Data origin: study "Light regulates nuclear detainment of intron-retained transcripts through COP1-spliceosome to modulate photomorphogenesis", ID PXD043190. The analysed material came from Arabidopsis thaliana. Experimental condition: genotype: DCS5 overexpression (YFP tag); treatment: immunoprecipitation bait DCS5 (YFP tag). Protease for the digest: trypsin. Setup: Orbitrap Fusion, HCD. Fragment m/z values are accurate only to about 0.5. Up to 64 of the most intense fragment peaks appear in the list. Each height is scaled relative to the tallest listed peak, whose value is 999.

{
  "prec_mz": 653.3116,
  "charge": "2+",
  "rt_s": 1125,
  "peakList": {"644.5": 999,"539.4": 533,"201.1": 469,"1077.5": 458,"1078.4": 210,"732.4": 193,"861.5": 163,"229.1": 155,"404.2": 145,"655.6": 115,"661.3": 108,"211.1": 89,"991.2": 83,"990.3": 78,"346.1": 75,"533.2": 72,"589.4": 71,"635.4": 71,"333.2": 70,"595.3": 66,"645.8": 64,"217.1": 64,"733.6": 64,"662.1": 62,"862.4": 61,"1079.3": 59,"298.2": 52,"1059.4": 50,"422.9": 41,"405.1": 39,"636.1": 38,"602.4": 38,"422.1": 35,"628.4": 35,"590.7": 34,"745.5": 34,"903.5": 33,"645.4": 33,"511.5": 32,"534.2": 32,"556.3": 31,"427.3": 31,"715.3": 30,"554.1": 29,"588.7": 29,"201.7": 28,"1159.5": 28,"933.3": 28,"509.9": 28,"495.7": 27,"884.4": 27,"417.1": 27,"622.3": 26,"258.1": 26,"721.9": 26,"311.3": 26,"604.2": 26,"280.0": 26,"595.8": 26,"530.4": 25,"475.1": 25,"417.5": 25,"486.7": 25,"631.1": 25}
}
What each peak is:
333.2,y3 +GEK
404.2,y4 +A
533.2,y5 +E
661.3,y6 +K
732.4,y7 +A
861.5,y8 +E
495.7,y9++ +E
1077.5,y10 +S
539.4,y10++
229.1,b2 +EV
258.1,y2-H2O
1059.4,y10-H2O
211.1,b2-H2O
298.2,b3-H2O
556.3,b5-H2O
884.4,b8-H2O
201.1,a2
417.1,a4
644.5,precursor-H2O++
405.1,y4 isotope
534.2,y5 isotope
662.1,y6 isotope
733.6,y7 isotope
862.4,y8 isotope
1078.4,y10 isotope
Sequence: EVSEEAKEAGEK
Estimated confidence: secure, 99%
Mods: none
Molecular formula: C53H88N14O24
Calculated monoisotopic mass: 1304.6096 Da
Precursor error: -0.7 ppm
Bonds covered: 8 of 11
Observed mass: 1304.609 Da
Specificity: one end was not made by the enzyme
Stretches of unproven order: E1-V2, G10-K12